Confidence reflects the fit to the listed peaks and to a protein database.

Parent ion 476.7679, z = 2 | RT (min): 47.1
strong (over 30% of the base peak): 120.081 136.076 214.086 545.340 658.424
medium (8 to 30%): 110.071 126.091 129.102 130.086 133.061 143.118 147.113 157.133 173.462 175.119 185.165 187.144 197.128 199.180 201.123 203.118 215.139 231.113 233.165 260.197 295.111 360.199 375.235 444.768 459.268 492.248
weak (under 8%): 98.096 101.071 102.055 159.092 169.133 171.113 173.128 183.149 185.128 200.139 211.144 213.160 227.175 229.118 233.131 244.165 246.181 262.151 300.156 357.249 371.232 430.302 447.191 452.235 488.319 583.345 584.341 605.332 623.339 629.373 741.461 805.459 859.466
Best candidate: FM(ox)IGLISR [99%]
Chemical formula: C43H73N11O11S
Precursor error: +0.1 ppm
Explained intensity: 36%
Bonds covered: 7 of 7
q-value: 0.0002
Labelled peaks: immonium F at 120.081, y1 at 175.119, b2-CH4SO at 231.113, y2 at 262.151, b2 at 295.111, y3 at 375.235, p-CH4SO²⁺ at 444.768, y4 at 488.319, y5 at 545.340, y6 at 658.424, y7-CH4SO at 741.461, y7 at 805.459

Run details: Mouse cecal microbial communities were incubated anaerobically in diluted medium with inulin, either unlabeled or uniformly 13C-labeled, to trace substrate assimilation into proteins by proteomic stable isotope probing. Samples were taken over a 24-hour time course (0–24 h) with biological replicates and analysed by label-free metaproteomics. Proteins were cut into peptides with trypsin. MS/MS on Orbitrap Fusion, fragmentation by HCD.